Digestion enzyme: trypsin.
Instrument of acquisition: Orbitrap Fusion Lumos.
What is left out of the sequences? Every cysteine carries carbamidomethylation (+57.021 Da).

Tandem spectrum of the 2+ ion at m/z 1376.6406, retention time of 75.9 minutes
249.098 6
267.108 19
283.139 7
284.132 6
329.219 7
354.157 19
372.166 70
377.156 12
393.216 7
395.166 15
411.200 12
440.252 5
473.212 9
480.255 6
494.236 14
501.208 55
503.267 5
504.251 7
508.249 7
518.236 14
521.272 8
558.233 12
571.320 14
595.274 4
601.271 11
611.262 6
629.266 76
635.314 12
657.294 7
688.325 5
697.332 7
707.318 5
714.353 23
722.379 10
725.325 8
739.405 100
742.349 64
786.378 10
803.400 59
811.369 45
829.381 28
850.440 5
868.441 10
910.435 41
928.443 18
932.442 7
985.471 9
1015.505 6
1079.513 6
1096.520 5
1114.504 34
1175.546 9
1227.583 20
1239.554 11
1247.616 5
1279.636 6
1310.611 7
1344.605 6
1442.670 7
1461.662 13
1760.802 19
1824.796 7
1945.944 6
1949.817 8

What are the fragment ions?
393.216 is y3, 521.272 is y4, 635.314 is y5, 803.400 is y7, 932.442 is y8, 1079.513 is y9, 1239.554 is y10, 1824.796 is y16, 372.166 is b3, 501.208 is b4, 629.266 is b5, 742.349 is b6, 829.381 is b7, 928.443 is b8, 985.471 is b9, 1114.504 is b10, 1227.583 is b11, 1442.670 is b13, 329.219 is y3-CH4SO, 504.251 is y4-NH3, 571.320 is y5-CH4SO, 739.405 is y7-CH4SO, 786.378 is y7-NH3, 1175.546 is y10-CH4SO, 1461.662 is y13-CH4SO, 354.157 is b3-H2O, 611.262 is b5-H2O, 725.325 is b6-NH3, 811.369 is b7-H2O, 910.435 is b8-H2O, 1096.520 is b10-H2O, 1310.611 is b12-H2O, 473.212 is a4, 601.271 is a5, 714.353 is a6, 249.098 is internal-HE-H2O, 267.108 is internal-HE, 283.139 is internal-PAN, 377.156 is internal-HEQ-H2O, 395.166 is internal-HEQ, 508.249 is internal-HEQL, 558.233 is internal-PANQM[+15.9949], 657.294 is internal-PANQM[+15.9949]V

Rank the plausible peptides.
#1 AYHEQLSVGEITNACFEPANQM[+15.9949]VK [secure, 99%]

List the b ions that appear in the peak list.
b3, b4, b5, b6, b7, b8, b9, b10, b11 and b13.

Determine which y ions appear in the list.
y3, y4, y5, y7, y8, y9, y10 and y16.